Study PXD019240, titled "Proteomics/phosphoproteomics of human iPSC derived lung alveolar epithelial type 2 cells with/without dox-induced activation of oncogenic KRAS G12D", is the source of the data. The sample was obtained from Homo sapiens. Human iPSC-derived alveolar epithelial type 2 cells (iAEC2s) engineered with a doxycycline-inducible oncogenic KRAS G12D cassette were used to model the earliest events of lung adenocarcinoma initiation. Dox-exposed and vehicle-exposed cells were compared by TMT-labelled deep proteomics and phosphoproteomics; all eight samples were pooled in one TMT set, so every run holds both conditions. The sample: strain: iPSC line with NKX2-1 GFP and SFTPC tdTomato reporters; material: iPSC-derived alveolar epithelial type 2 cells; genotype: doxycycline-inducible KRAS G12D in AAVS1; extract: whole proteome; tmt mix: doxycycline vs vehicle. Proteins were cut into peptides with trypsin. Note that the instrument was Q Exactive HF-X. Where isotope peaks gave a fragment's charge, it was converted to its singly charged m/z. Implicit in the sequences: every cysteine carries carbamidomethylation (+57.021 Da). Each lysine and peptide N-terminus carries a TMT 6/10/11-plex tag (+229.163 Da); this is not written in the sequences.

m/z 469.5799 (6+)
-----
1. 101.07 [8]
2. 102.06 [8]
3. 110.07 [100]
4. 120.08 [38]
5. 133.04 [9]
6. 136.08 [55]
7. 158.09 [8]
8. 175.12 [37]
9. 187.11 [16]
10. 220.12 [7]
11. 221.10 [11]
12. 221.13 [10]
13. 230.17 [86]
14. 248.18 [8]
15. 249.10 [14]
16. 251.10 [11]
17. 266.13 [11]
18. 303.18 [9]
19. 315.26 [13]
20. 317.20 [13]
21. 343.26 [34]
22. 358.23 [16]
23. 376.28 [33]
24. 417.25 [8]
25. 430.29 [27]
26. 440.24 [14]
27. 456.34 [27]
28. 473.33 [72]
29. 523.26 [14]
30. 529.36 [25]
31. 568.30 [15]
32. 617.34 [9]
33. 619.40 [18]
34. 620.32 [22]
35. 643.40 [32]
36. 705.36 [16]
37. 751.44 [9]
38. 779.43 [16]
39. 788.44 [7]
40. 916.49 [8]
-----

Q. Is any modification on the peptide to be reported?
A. No modifications to list.

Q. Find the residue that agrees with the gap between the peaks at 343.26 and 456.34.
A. The gap equals 113.08 and corresponds to leucine or isoleucine (L/I), which has a residue mass of 113.08.

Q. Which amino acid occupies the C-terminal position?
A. Arginine (R).

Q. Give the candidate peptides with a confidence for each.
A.
#1 LLYCHPPPGRDPVTFQHQHQR | very strong, 99%

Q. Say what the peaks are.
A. immonium Q 101.07, immonium H 110.07, immonium F 120.08, immonium C(cam) 133.04, immonium Y 136.08, y1-NH3 158.09, y1 175.12, intact tag 230.17, internal-QH 266.13, y2 303.18, a1 315.26, b1 343.26, y3 440.24, b2 456.34, internal-PPGRD 523.26, y4 568.30, b3 619.40, internal-PPPGRD 620.32, y5 705.36, a4 751.44, b4 779.43, b5 916.49

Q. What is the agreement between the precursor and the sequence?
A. The computed m/z is 469.5797; the error is therefore +0.5 ppm.

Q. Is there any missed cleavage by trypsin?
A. No cut occurred after R10, so the count is 1.

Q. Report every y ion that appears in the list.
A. y1, y2, y3, y4 and y5.